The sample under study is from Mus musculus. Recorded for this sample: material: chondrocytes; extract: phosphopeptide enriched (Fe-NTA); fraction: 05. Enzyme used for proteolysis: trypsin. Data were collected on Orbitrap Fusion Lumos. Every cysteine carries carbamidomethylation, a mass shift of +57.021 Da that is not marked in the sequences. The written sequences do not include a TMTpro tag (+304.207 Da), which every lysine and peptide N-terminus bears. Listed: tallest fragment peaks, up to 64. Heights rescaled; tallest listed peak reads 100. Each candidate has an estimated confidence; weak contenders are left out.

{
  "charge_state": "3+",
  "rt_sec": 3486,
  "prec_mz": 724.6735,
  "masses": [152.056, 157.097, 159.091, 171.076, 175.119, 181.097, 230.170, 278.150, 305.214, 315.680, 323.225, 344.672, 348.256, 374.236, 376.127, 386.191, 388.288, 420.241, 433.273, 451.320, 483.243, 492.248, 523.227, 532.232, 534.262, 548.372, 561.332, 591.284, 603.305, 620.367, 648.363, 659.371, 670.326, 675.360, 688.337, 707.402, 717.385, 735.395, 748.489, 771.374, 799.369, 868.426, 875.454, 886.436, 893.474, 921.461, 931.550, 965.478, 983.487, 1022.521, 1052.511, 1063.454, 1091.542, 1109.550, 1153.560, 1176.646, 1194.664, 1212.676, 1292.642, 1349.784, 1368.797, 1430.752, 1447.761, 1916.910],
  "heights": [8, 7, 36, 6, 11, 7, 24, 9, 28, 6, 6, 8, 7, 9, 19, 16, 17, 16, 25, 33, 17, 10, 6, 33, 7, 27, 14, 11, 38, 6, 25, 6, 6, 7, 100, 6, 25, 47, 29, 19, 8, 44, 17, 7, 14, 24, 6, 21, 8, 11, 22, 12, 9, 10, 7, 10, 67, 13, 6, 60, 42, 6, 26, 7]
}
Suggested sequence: QQSSWTSPPT(+79.97)PGSSGQR
Reliability: secure
Modified residues: phosphorylation on T10
Elemental formula: C82[13C]7H140N25[15N]2O34P
Theoretical neutral mass: 2170.9969 Da
Error: +0.8 ppm
Share of listed intensity explained: 50%
Cleavages seen: 10 of 16
Neutral mass: 2170.999 Da
Annotation: 159.091 is imm. W; 175.119 is y1; 305.214 is tag ion; 344.672 is y7(2+); 376.127 is internal PPT(+79.97); 386.191 is y8-H3PO4(2+); 433.273 is b1; 483.243 is y10-H3PO4(2+); 523.227 is y10-H2O(2+); 532.232 is y10(2+); 534.262 is y5; 561.332 is b2; 591.284 is y6; 620.367 is a3; 648.363 is b3; 670.326 is y7-H2O; 688.337 is y7; 707.402 is a4; 717.385 is b4-H2O; 735.395 is b4; 771.374 is y8-H3PO4; 868.426 is y9-H3PO4; 965.478 is y10-H3PO4; 1022.521 is b6; 1052.511 is y11-H3PO4; 1063.454 is y10; 1091.542 is b7-H2O; 1109.550 is b7; 1153.560 is y12-H3PO4